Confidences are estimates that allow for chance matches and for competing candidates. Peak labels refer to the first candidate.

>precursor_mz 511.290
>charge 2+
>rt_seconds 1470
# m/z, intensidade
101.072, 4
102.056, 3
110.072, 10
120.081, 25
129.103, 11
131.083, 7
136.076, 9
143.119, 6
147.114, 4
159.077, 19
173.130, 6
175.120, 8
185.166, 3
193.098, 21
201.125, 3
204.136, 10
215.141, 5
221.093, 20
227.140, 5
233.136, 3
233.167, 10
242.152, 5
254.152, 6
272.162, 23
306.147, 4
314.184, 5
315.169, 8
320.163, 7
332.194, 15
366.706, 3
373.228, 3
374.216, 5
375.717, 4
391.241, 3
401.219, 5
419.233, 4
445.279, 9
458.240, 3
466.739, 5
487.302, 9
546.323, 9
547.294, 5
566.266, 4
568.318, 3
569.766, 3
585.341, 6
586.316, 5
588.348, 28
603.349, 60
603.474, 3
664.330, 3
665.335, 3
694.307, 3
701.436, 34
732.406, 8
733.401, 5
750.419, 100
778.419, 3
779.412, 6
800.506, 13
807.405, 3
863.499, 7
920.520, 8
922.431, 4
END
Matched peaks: 147.114 = y1 +K, 204.136 = y2 +G, 332.194 = y3 +Q, 445.279 = y4 +L, 546.323 = y5 +T, 603.349 = y6 +G, 750.419 = y7 +F, 375.717 = y7++, 863.499 = y8 +I, 920.520 = y9 +G, 159.077 = b2 +TG, 272.162 = b3 +I, 419.233 = b4 +F, 129.103 = y1-H2O, 314.184 = y3-H2O, 315.169 = y3-NH3, 585.341 = y6-H2O, 586.316 = y6-NH3, 732.406 = y7-H2O, 733.401 = y7-NH3, 366.706 = y7-H2O++, 254.152 = b3-H2O, 401.219 = b4-H2O, 458.240 = b5-H2O, 131.083 = a2, 215.141 = internal-TL, 242.152 = internal-LQ, 306.147 = internal-FGT, 101.072 = imm Q, 120.081 = imm F
Candidate: TGIFGTLQGK
How sure: 0.99
Could also be: none
Modified residues: none; Calculated mass: 1020.5604 Da; Matched intensity: 60%; From protein: Stage IV sporulation protein B (DEACI_2526, A0A8S0XC70); Precursor neutral mass: 1020.565 Da; Residues the ladder does not order: none
Another precursor seems to contribute: GYVLTLQAR (2+), giving 175.120 = y1, 221.093 = b2, 320.163 = b3, 374.216 = y3, 487.302 = y4, 588.348 = y5, 701.436 = y6, 800.506 = y7

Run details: Biological source: Acididesulfobacillus acetoxydans. Experimental condition: strain: DSM 29876; material: cells; medium: anoxic basal medium with glycerol and yeast extract; time: mid-exponential phase; treatment: nitrate as electron acceptor (20 mM nitrate). Digestion protease: trypsin. Run on Orbitrap Exploris 480, fragmented with HCD.